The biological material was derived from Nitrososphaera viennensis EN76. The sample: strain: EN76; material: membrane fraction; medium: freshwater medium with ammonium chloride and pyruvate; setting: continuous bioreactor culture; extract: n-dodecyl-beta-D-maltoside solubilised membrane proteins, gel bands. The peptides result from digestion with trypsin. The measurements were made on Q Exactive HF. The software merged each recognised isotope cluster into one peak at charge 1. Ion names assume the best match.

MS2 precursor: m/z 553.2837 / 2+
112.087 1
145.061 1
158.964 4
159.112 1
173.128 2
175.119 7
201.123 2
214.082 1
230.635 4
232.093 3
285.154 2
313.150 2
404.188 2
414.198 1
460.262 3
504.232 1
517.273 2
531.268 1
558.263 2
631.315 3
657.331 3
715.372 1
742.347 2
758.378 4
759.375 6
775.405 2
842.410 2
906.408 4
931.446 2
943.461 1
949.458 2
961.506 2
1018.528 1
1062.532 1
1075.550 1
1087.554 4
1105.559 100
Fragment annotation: 1105.559 is precursor, 175.119 is y(1), 758.378 is y(6)-17, 232.093 is b(3), 460.262 is y(3), 657.331 is y(5)-17, 775.405 is y(6), 931.446 is b(9), 313.150 is b(4)-18, 961.506 is y(8), 558.263 is y(4)-17, 214.082 is b(3)-18, 112.087 is imm. R-17, 145.061 is b(2), 1018.528 is y(9), 414.198 is b(5)-18
Possible sequences: {"SGSVTVDRER": "high"}
Error: +0.4 ppm
Cleavages seen: 6 of 9
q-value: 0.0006
Source protein: Putative streptogramin lyase (NVIE_003330, A0A060HCR5)
Protein's organism: Nitrososphaera viennensis
Observed mass: 1104.553 Da
Cleavage: one end was not made by the enzyme